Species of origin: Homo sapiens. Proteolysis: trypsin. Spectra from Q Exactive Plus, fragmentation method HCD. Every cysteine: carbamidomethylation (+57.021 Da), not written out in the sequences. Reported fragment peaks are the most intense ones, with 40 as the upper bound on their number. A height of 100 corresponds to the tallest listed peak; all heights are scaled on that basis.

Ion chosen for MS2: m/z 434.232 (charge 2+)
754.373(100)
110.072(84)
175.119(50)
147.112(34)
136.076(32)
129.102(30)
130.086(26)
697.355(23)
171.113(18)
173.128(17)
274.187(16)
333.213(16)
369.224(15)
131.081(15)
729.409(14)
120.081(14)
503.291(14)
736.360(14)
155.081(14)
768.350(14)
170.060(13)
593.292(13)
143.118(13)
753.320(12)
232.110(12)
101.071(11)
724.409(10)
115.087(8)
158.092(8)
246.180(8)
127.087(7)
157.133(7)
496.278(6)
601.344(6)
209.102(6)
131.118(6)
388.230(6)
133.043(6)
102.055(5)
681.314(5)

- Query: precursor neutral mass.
  That works out to 866.449 Da: (m/z − 1.00728) × 2.

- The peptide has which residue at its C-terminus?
  Lysine, i.e. K.

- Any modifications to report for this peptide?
  No, none to report.

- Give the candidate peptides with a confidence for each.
  IGSNYSVK
How sure: high

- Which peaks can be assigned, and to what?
  y(1) (147.112); y(2) (246.180); y(3) (333.213); y(4) (496.278); y(6) (697.355); y(7) (754.373); b(2) (171.113); y(1)-H2O (129.102); y(1)-NH3 (130.086); y(5)-NH3 (593.292); y(7)-H2O (736.360); a(2) (143.118); imm(Y) (136.076)

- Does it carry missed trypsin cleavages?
  None.

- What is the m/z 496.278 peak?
  The ion observed at m/z 496.278 is y(4). It represents the last 4 residues (YSVK), charge 1+.